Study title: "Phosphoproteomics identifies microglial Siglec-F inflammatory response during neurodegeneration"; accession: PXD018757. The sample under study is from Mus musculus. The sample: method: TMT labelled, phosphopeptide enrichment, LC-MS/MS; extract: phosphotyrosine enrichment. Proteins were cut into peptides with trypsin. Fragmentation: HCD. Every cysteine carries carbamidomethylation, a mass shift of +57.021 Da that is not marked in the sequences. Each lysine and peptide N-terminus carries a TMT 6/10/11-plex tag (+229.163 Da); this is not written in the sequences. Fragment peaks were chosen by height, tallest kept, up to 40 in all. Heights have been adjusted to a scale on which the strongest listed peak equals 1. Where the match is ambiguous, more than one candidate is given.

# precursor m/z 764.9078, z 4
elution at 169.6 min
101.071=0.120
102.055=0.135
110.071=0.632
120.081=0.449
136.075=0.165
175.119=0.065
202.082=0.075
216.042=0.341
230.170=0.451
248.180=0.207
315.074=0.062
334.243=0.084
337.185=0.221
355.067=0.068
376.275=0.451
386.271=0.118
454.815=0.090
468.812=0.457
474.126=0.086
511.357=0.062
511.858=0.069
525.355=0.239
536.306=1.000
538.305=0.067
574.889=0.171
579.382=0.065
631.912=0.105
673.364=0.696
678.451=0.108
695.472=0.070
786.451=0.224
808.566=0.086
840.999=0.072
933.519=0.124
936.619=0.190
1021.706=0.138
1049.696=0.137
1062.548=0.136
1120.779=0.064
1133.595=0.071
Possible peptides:
  RPLVLQLVNSTTEY[+79.9663]AEFLHCK	75%
  RPLVLQLVNS[+79.9663]TTEYAEFLHCK	10%
  RPLVLQLVNST[+79.9663]TEYAEFLHCK	5%
  RPLVLQLVNSTT[+79.9663]EYAEFLHCK	5%
The fragments leave the site open.
Source protein: Dynamin-1 (Dnm1, P39053); Residues: 67-87; Observed mass: 3055.602 Da
What each peak is (first sequence):
m/z 101.071: Imm-Q
m/z 102.055: Imm-E
m/z 110.071: Imm-H
m/z 120.081: Imm-F
m/z 136.075: Imm-Y
m/z 202.082: internal NS
m/z 216.042: Imm-Y(ph)
m/z 230.170: cleaved tag
m/z 315.074: internal Y[+79.9663]A
m/z 337.185: y3^2
m/z 376.275: y1
m/z 386.271: b1
m/z 468.812: b6^2
m/z 474.126: internal TEY[+79.9663]
m/z 525.355: b7^2
m/z 536.306: y2
m/z 574.889: b8^2
m/z 579.382: b3-NH3
m/z 631.912: b9^2
m/z 673.364: y3
m/z 678.451: b4-NH3
m/z 695.472: b4
m/z 786.451: y4
m/z 808.566: b5
m/z 840.999: b13^2
m/z 933.519: y5
m/z 936.619: b6
m/z 1021.706: a7
m/z 1049.696: b7
m/z 1062.548: y6
m/z 1133.595: y7